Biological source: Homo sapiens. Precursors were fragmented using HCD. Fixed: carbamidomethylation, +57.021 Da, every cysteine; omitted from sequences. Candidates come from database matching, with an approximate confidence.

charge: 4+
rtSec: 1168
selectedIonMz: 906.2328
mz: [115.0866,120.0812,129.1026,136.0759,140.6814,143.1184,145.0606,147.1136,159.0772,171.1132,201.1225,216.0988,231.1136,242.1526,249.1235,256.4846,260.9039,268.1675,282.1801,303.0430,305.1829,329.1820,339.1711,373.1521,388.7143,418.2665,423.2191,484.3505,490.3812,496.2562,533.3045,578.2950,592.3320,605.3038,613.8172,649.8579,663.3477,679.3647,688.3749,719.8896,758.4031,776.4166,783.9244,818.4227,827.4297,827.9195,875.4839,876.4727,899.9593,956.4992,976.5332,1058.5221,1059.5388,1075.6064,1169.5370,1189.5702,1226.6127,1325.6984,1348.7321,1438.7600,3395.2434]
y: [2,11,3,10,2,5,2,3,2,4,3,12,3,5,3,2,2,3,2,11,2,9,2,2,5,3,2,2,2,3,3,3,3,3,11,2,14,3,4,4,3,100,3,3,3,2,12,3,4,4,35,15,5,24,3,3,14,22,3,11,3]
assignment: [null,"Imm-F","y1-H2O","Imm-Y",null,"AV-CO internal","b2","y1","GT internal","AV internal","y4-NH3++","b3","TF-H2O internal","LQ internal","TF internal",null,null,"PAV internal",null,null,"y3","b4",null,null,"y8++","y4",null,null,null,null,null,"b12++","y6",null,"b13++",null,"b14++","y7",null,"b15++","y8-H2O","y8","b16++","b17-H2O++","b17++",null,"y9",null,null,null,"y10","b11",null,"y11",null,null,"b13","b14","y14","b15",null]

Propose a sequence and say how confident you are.
SGALTSGVHTFPAVLQSSGLYSLSSVVTVPSSSLGTK
Confidence: 0.99